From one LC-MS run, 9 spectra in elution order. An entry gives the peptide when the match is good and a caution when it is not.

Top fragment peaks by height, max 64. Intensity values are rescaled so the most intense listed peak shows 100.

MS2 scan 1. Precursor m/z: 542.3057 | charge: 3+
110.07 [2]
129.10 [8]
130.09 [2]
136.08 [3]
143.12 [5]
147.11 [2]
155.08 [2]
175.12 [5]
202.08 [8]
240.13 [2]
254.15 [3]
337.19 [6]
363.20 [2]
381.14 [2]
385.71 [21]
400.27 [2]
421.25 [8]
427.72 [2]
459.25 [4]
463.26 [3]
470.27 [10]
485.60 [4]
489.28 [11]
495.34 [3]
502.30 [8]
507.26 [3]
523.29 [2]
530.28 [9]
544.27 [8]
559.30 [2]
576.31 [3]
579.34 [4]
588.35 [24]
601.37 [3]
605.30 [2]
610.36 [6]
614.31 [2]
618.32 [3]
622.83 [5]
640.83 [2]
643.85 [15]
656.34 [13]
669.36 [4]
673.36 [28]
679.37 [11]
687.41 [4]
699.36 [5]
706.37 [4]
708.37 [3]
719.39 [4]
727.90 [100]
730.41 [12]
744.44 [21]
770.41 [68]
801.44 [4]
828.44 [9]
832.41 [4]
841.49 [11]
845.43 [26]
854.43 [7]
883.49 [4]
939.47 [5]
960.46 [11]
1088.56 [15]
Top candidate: AVPIRKDDEVEVVR
Estimated confidence: 99%
Precursor mass error: +0.5 ppm; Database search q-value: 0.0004; Measured neutral mass: 1623.895 Da; Order taken from the database: A1-V2, E11-V13
Peaks accounted for:
727.90 → y12²⁺
845.43 → y7
1088.56 → y9
730.41 → y6
960.46 → y8
679.37 → y11²⁺
502.30 → y4
610.36 → PIRKD internal
143.12 → a2
622.83 → y10²⁺
175.12 → y1
485.60 → y12³⁺
719.39 → y12-NH3²⁺
495.34 → PIRK internal
618.32 → b11-NH3²⁺
601.37 → y5

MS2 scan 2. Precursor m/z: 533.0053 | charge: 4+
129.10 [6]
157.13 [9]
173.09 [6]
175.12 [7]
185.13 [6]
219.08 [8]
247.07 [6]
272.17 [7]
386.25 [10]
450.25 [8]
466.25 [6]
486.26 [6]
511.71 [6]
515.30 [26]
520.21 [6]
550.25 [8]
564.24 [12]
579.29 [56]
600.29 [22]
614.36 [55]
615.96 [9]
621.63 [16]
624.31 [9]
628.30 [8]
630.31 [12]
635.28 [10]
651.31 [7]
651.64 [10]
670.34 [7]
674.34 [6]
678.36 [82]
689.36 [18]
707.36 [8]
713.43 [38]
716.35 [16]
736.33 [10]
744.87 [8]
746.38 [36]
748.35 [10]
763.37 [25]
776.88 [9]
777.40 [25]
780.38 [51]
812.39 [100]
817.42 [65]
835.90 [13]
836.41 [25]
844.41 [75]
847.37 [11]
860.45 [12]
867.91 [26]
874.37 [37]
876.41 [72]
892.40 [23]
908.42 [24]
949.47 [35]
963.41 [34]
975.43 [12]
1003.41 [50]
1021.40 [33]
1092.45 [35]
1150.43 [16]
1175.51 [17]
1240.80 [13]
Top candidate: LAEQAERYDEM[+15.9949]VVEM[+15.9949]RK
Estimated confidence: 90%
Precursor mass error: -0.4 ppm; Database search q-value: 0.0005; Measured neutral mass: 2127.992 Da; Order taken from the database: L1-A2, A5-V12, M15-K17
Peaks accounted for:
812.39 → y13-CH4SO²⁺
678.36 → y5
844.41 → y13²⁺
579.29 → y4
614.36 → y5-CH4SO
713.43 → y6-CH4SO
908.42 → y14²⁺
386.25 → y3-CH4SO
157.13 → a2
624.31 → b6-H2O
450.25 → y3
129.10 → y1-H2O
185.13 → b2

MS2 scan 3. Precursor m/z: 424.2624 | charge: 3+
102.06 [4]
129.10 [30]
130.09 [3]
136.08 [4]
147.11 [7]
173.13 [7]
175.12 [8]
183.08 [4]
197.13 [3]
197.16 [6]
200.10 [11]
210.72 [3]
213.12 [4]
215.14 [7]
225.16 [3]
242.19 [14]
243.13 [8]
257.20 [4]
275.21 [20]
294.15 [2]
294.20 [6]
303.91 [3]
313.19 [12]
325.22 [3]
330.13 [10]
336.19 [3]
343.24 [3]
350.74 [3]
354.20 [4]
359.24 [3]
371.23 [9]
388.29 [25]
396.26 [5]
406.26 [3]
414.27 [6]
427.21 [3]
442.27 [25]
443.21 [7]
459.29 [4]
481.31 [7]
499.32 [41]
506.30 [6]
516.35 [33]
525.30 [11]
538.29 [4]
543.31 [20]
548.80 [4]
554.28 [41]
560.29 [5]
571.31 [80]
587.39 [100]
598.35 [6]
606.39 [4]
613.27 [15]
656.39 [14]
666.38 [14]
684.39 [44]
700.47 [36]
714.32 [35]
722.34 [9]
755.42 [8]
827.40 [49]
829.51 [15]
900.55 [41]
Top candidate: TAEKLLLNQLK
Estimated confidence: 75%
Measured neutral mass: 1269.765 Da
Peaks accounted for:
129.10 → y1-H2O
442.27 → b8²⁺
543.31 → b5
242.19 → y2-H2O
656.39 → b6
525.30 → b5-H2O
371.23 → y3-NH3
147.11 → y1
506.30 → b9²⁺
102.06 → imm. E
130.09 → y1-NH3

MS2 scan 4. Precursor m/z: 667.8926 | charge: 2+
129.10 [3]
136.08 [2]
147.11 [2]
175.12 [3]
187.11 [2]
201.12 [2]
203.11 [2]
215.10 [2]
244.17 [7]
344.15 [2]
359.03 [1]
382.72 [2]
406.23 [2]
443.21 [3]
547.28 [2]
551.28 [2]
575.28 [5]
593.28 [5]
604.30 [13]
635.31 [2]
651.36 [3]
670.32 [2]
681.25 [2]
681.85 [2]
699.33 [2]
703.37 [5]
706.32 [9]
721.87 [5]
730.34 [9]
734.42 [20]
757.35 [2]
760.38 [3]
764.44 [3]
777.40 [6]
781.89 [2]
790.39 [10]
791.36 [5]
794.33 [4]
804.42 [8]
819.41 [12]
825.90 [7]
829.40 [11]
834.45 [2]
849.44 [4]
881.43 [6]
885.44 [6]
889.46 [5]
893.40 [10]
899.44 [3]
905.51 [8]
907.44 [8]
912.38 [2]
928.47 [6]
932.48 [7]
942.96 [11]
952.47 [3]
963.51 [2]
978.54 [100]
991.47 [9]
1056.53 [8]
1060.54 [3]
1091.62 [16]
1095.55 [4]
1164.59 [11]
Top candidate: SGRPGPVLVDIPK
Estimated confidence: 50%
Measured neutral mass: 1333.771 Da
Peaks accounted for:
978.54 → b10
1091.62 → b11
244.17 → y2
764.44 → b8
651.36 → b7
129.10 → y1-H2O
382.72 → b8²⁺
147.11 → y1

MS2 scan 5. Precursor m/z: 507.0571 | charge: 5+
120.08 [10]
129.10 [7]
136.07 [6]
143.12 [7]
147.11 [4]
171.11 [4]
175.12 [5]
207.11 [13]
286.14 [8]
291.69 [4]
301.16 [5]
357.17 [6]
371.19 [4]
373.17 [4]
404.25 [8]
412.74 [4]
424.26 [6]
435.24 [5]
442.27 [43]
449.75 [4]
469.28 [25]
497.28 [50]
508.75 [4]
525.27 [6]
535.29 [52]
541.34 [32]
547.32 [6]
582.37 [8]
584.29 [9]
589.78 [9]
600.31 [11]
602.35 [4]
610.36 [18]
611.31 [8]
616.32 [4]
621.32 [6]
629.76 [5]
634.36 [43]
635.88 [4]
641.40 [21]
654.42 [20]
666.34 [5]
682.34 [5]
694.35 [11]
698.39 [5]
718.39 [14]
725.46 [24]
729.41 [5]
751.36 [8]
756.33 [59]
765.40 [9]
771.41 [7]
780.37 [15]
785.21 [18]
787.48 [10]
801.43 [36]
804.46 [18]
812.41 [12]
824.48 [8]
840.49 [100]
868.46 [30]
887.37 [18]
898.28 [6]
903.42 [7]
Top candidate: GSRPVLSFDANFDKEPHLQVM[+15.9949]K
Estimated confidence: 90%
Precursor mass error: -5.8 ppm; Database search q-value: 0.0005; Measured neutral mass: 2530.249 Da; Order taken from the database: G1-R3, P4-V5, S7-A10, F12-E15, L18-M21
Peaks accounted for:
497.28 → b5
634.36 → y5
868.46 → y7
469.28 → a5
610.36 → b6
804.46 → y7-CH4SO
694.35 → y11²⁺
120.08 → imm. F
751.36 → y12²⁺
582.37 → a6
129.10 → y1-H2O
771.41 → y6
301.16 → b3
147.11 → y1
Probably co-isolated: LPAAAC[+57.0215]GDMVMASVK, 3+, precursor 507.58. Ions: y4 404.25, y5 535.29, b8 756.33, b9 887.37

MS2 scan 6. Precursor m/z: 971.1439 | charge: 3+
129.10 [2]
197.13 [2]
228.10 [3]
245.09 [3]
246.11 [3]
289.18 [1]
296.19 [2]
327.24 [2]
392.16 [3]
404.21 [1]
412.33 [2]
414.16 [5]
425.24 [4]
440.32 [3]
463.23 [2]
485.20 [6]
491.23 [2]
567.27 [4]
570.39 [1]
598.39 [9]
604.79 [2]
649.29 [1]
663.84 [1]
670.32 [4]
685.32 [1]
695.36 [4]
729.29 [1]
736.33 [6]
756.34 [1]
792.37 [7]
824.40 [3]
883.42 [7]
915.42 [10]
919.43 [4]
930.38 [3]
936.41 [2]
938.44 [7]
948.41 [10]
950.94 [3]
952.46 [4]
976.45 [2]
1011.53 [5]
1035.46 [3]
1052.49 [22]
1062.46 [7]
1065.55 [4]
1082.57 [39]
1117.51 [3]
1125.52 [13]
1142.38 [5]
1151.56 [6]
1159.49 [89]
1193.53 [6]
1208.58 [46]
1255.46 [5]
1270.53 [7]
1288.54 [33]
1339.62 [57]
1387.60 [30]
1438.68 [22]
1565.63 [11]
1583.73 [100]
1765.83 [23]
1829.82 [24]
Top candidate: KVVISAPSNDAPM[+15.9949]FVMGVNNEKYDAAK
Estimated confidence: 99%
Precursor mass error: -5.4 ppm; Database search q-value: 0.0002; Measured neutral mass: 2910.410 Da; Order taken from the database: K1-V3, S5-A6, P7-D10, P12-M13, A25-K27
Peaks accounted for:
1339.62 → y12
1208.58 → y11
1082.57 → b11
1829.82 → y16
1052.49 → y9
1438.68 → y13
915.42 → y16²⁺
598.39 → b6
883.42 → y16-CH4SO²⁺
938.44 → y8
1151.56 → y10
485.20 → PSNDA internal
1011.53 → b10
414.16 → PSND internal
695.36 → y6
1065.55 → b11-NH3
567.27 → y5
670.32 → y12²⁺
824.40 → y7
950.94 → y17²⁺
440.32 → b4
1035.46 → y9-NH3
392.16 → PM[+15.9949]F internal
604.79 → y11²⁺
491.23 → PM[+15.9949]FV internal
412.33 → a4
327.24 → b3
129.10 → y1-H2O
663.84 → b13²⁺
570.39 → a6
404.21 → y4
289.18 → y3

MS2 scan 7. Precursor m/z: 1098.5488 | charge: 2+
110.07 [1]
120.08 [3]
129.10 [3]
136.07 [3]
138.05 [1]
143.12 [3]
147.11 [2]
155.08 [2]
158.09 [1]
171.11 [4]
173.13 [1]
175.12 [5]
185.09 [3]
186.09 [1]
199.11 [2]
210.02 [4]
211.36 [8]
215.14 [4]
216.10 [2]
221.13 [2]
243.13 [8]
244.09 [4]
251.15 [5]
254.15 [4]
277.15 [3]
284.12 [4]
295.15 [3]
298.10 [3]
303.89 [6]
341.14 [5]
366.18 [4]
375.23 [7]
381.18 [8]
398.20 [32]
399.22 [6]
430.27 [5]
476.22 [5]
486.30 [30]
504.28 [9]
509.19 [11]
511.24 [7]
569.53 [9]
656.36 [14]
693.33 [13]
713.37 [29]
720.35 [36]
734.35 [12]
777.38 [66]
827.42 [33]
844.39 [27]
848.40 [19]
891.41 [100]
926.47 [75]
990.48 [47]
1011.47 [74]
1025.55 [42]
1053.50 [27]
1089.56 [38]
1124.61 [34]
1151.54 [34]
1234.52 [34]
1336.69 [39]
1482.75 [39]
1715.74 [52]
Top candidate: AVANETGAFFVVVNGPEIM[+15.9949]SK
Estimated confidence: 90%
Precursor mass error: -4.6 ppm; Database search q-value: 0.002; Measured neutral mass: 2195.083 Da; Order taken from the database: A1-V2, A3-A8, F9-V11, P16-I18, M19-S20
Peaks accounted for:
891.41 → y8
777.38 → y7
990.48 → y9
1025.55 → y10-CH4SO
1482.75 → y13
1089.56 → y10
720.35 → y6
1124.61 → y11-CH4SO
827.42 → y8-CH4SO
844.39 → b9-NH3
381.18 → y3
430.27 → y4-CH4SO
171.11 → b2
284.12 → GPE internal
366.18 → AFF internal
120.08 → imm. F
129.10 → y1-H2O
143.12 → a2
147.11 → y1

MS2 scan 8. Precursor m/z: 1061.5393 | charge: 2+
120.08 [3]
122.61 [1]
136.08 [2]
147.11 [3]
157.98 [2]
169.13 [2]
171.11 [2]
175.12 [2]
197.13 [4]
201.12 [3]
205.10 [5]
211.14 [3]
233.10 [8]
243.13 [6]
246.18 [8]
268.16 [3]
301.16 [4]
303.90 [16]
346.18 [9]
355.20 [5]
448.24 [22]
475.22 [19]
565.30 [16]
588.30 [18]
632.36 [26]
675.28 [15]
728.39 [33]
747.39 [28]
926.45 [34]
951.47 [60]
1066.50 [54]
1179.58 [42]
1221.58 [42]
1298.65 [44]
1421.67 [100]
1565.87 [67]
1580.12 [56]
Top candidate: TMLELLNQLDGFDAISDVK
Estimated confidence: 99%
Precursor mass error: -1.1 ppm; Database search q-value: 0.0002; Measured neutral mass: 2121.064 Da; Order taken from the database: T1-M2, N7-Q8, G11-F12, A14-I15, S16-D17
Peaks accounted for:
1421.67 → y13
951.47 → y9
1066.50 → y10
1179.58 → y11
926.45 → b8-NH3
747.39 → y7
632.36 → y6
448.24 → y4
475.22 → b4
588.30 → b5
346.18 → b3
233.10 → b2
246.18 → y2
243.13 → LE internal
205.10 → a2
120.08 → imm. F
201.12 → IS internal
147.11 → y1

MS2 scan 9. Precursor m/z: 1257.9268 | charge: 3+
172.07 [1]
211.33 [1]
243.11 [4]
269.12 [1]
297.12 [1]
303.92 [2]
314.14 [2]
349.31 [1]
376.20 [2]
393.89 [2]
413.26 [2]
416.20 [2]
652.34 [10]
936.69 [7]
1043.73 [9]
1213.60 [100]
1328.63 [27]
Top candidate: GNAAFSAGNFEEAIEFFTQAIDIDPNNHVLYSNR
Estimated confidence: 60%
Measured neutral mass: 3770.759 Da
Peaks accounted for:
1213.60 → y10
1328.63 → y11
652.34 → y5
243.11 → b3
376.20 → y3
314.14 → b4
297.12 → b4-NH3
172.07 → b2

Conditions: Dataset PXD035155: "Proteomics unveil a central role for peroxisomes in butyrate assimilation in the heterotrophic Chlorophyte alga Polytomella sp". Material from Polytomella sp. SAG 198.80 was analysed. The sample: strain: SAG 198.80; material: cells; medium: HAP medium with acetate (1 gC/L); time: exponential growth phase. Cleavage enzyme: trypsin. The spectra were recorded on Q Exactive HF.